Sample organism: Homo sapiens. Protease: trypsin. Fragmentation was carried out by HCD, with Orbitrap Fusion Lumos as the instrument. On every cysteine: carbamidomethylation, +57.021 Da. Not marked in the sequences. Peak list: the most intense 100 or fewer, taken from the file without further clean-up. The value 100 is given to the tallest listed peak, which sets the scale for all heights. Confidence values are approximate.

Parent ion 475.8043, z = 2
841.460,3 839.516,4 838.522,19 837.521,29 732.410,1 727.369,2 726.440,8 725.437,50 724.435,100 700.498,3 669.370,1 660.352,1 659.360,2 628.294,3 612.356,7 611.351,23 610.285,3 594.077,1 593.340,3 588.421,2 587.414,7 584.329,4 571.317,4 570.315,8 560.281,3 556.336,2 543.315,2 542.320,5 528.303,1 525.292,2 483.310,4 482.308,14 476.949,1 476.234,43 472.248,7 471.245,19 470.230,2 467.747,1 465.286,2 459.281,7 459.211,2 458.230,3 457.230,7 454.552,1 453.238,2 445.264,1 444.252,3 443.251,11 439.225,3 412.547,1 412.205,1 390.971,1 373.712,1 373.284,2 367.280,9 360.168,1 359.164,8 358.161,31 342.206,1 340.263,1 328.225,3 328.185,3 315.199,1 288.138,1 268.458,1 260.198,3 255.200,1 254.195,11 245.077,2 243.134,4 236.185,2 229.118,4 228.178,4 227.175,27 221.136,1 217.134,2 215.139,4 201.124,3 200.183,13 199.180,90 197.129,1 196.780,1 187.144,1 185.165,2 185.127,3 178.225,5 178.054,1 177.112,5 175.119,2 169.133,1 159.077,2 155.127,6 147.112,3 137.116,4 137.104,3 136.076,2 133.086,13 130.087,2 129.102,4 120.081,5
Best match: LLLEDLVK(+8)
Est. probability: 0.99
Monoisotopic mass: 949.5939 Da
Share of listed intensity explained: 71%
Cleavages seen: 7 of 7
Source protein: Acetyl-CoA carboxylase 1 (ACACA, Q13085)
Protein positions: 2222-2229
Precursor neutral mass: 949.594 Da
Residues whose order the peaks leave open: none
Labelled peaks:
ion	m/z
y1-18	137.116
y1	155.127
a2	199.180
a2 13C	200.183
internal DL-28	201.124
internal LE-28	215.139
b2	227.175
b2 13C	228.178
internal DL	229.118
y2-18	236.185
internal LE	243.134
internal ED	245.077
y2	254.195
y2 13C	255.200
internal DLV	328.185
b3	340.263
internal LED	358.161
internal LED 13C	359.164
internal LED 13C2	360.168
y3	367.280
internal EDLV	457.230
internal EDLV 13C	458.230
y4-17	465.286
internal LLED	471.245
internal LLED 13C	472.248
y4	482.308
y4 13C	483.310
a5	556.336
b5	584.329
y5-18	593.340
y5	611.351
y5 13C	612.356
y6	724.435
y6 13C	725.437
y6 13C2	726.440
y7	837.521
y7 13C	838.522